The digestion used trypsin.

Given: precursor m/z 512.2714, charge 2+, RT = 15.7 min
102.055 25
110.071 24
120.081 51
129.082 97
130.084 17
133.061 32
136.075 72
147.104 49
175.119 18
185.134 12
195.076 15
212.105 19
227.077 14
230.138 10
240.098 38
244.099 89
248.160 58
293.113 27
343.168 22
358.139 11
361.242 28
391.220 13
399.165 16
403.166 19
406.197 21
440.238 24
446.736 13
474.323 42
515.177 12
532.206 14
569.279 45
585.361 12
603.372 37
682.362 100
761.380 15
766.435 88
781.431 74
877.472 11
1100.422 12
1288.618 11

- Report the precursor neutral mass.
  1022.528 Da, which is the difference m/z − 1.00728 multiplied by 2.

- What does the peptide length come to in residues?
  8 residues long.

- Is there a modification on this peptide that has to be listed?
  No, there is none to report.

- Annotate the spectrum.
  [(248.160, "y2"), (361.242, "y3"), (474.323, "y4"), (603.372, "y5"), (766.435, "y6"), (585.361, "y5-H2O"), (877.472, "y7-NH3"), (240.098, "b2-H2O"), (403.166, "b3-H2O"), (532.206, "b4-H2O"), (102.055, "a1"), (406.197, "YEL internal"), (136.075, "imm(Y)")]

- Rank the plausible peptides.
  #1 EQYELITK 0.99

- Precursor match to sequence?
  -0.2 ppm, based on a calculated m/z of 512.2715.